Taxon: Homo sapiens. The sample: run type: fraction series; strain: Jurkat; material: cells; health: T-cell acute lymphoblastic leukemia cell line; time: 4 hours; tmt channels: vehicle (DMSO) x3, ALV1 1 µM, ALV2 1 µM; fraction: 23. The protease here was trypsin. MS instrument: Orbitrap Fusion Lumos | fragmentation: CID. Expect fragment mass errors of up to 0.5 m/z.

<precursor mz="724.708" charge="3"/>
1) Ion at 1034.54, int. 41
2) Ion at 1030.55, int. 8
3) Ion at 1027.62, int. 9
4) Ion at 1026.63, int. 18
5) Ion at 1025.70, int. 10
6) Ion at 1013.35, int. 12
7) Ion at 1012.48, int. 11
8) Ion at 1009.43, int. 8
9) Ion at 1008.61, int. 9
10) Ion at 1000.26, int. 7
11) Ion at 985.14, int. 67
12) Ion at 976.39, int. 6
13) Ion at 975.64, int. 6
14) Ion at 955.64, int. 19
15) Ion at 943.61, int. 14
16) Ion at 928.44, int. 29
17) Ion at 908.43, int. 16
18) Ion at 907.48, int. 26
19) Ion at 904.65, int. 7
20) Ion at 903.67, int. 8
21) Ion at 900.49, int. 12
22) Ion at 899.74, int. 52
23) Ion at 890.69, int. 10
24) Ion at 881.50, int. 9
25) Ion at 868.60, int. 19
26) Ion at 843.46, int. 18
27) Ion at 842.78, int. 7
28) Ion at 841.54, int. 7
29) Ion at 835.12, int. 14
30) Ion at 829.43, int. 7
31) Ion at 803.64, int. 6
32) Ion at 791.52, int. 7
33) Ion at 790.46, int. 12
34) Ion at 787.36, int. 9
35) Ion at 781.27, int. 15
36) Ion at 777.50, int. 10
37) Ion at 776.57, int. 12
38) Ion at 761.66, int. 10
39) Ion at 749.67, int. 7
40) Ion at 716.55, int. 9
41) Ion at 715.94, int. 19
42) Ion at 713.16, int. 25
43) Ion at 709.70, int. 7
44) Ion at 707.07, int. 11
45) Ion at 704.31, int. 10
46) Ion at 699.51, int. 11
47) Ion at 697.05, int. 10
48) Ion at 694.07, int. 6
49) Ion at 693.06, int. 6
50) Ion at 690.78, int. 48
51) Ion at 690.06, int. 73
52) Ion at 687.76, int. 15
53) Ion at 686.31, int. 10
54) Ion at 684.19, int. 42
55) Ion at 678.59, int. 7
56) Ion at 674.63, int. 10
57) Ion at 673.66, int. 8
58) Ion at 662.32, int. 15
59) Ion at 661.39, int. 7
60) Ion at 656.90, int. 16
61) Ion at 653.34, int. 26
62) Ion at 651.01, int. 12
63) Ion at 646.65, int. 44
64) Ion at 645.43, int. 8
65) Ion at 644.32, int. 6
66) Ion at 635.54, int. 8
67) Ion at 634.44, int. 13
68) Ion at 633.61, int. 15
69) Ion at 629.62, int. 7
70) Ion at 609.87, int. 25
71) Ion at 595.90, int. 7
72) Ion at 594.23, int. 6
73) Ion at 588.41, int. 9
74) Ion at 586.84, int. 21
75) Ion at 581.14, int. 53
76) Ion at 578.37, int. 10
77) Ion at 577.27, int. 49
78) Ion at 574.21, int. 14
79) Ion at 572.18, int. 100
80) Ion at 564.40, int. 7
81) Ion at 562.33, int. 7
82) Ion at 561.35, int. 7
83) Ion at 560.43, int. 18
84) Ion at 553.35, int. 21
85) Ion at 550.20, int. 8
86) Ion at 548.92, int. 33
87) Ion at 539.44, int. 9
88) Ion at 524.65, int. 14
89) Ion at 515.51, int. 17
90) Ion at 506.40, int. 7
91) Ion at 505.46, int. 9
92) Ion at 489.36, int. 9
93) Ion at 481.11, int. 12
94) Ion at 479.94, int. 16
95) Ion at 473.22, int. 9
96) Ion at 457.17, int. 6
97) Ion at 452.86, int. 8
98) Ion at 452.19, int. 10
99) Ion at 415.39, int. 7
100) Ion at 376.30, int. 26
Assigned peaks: 881.50 = y8, 1012.48 = y9 +M, 572.18 = b3 +[TMT6plex]-NDI, 790.46 = b5 +FA, 581.14 = b9++, 646.65 = b10++ +M, 761.66 = b12++ +DD, 899.74 = b14++ +YL, 1034.54 = b17++ +GLV, 1030.55 = b8-NH3, 791.52 = b5 isotope
Putative peptide: [TMT6plex]-NDIFAIGSLMDDYLGLVS - 0.90
PTMs: a TMT 6/10/11-plex tag on the N-terminus; Calculated mass: 2171.1023 Da; Backbone bonds with an ion: 7 of 17; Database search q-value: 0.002; Organism: Homo sapiens; Order not fixed by the main ion series: N1-I3, F4-A5, I6-L9, Y13-L14, G15-V17